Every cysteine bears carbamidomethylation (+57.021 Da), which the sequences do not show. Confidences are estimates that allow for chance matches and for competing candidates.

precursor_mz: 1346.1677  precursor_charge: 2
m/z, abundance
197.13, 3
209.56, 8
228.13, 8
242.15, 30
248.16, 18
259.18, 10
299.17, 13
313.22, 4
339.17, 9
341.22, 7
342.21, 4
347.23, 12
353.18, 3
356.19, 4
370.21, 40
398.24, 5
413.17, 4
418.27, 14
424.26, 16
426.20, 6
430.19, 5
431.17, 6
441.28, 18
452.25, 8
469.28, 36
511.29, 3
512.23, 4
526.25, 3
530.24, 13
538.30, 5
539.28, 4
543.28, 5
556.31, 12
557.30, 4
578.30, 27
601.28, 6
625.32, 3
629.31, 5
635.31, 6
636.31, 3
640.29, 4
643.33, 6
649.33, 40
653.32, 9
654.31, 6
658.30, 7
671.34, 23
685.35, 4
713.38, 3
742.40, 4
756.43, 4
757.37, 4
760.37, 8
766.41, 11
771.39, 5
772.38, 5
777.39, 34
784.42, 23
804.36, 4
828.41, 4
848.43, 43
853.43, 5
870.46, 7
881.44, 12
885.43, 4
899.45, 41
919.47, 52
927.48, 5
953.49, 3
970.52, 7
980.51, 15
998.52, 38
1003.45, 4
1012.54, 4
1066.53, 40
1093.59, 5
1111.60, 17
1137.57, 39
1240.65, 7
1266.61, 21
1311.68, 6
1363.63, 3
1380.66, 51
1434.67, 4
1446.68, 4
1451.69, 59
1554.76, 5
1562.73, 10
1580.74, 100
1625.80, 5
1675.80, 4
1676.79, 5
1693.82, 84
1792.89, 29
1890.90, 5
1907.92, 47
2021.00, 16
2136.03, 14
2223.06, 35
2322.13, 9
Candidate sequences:
1. AGLQVSDLDVIEANEAFAAQACAVTK: very high
Modified residues: only the fixed ones
Formula: C115H187N31O41S
Calculated mass: 2690.3221 Da
Error: -0.5 ppm
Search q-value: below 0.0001
From protein: Beta-ketothiolase BktB (bktB, Q0KBP1)
Organism: Cupriavidus necator
Measured neutral mass: 2690.321 Da
Order taken from the database: A1-L3, T25-K26
Marked peaks: int. QV = 228.13, b3 = 242.15, y2 = 248.16, int. GLQ = 299.17, int. LQV = 341.22, a4 = 342.21, y3 = 347.23, b4-NH3 = 353.18, b4 = 370.21, int. GLQV = 398.24, y4 = 418.27, int. QVSD = 430.19, int. SDLD = 431.17, a5 = 441.28, b5-NH3 = 452.25, b5 = 469.28, b6-H2O = 538.30, b6-NH3 = 539.28, b6 = 556.31, y5 = 578.30, y6 = 649.33, b7-H2O = 653.32, b7-NH3 = 654.31, b7 = 671.34, y7-NH3 = 760.37, b8-H2O = 766.41, y7 = 777.39, b8 = 784.42, y8 = 848.43, b9-H2O = 881.44, b9 = 899.45, y9 = 919.47, a10 = 970.52, b10-H2O = 980.51, b10 = 998.52, y10 = 1066.53, b11-H2O = 1093.59, b11 = 1111.60, y11 = 1137.57, b12 = 1240.65, y12 = 1266.61, b13 = 1311.68, y13-NH3 = 1363.63, y13 = 1380.66, y14-NH3 = 1434.67, y14 = 1451.69, b15 = 1554.76, y15-H2O = 1562.73, y15 = 1580.74, b16 = 1625.80, y16-H2O = 1675.80, y16-NH3 = 1676.79, y16 = 1693.82, y17 = 1792.89, y18-NH3 = 1890.90, y18 = 1907.92, y19 = 2021.00, y20 = 2136.03, y21 = 2223.06, y22 = 2322.13

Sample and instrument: Sample from Cupriavidus necator H16. Experimental condition: strain: H16 (DSM 428); genome: GCA_000009285.2; material: whole cells; setting: chemostat steady state; medium: minimal medium, ammonium limitation (fructose carbon source); dilution rate: 0.20 per hour. Proteolysis: trypsin. Data were collected with HCD fragmentation on Q Exactive HF.